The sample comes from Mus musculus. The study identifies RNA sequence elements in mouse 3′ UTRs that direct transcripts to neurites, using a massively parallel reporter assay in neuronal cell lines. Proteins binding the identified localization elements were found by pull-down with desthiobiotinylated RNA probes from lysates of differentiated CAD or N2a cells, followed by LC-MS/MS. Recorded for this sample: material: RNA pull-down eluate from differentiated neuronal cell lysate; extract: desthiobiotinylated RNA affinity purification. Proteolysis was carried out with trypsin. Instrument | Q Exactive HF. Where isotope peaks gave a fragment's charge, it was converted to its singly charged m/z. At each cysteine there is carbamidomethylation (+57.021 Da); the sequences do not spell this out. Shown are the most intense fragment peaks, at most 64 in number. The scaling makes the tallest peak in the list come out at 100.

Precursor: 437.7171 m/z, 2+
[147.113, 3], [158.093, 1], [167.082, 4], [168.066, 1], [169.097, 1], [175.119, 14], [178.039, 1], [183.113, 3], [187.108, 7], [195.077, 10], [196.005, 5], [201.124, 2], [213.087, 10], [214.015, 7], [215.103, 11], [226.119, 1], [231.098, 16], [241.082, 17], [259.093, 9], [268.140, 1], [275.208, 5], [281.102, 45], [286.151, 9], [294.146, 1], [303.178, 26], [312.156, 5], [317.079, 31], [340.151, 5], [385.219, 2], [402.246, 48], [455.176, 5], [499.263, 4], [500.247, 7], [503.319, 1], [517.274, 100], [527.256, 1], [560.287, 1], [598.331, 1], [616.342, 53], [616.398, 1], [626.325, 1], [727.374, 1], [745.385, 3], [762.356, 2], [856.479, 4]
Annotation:
175.119: y1
303.178: y2
402.246: y3
517.274: y4
616.342: y5
745.385: y6
259.093: b2
158.093: y1-NH3
286.151: y2-NH3
385.219: y3-NH3
499.263: y4-H2O
500.247: y4-NH3
598.331: y5-H2O
727.374: y6-H2O
241.082: b2-H2O
340.151: b3-H2O
455.176: b4-H2O
231.098: a2
187.108: internal VD-CO
215.103: internal VD
Proposed peptides:
1. EEVDVQR (99%)
Modifications: none
Molecular formula: C35H59N11O15
Calculated monoisotopic mass: 873.4192 Da
Intensity explained: 69%
Bonds covered: 6 of 6
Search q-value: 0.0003
Organism: Mus musculus
Measured neutral mass: 873.420 Da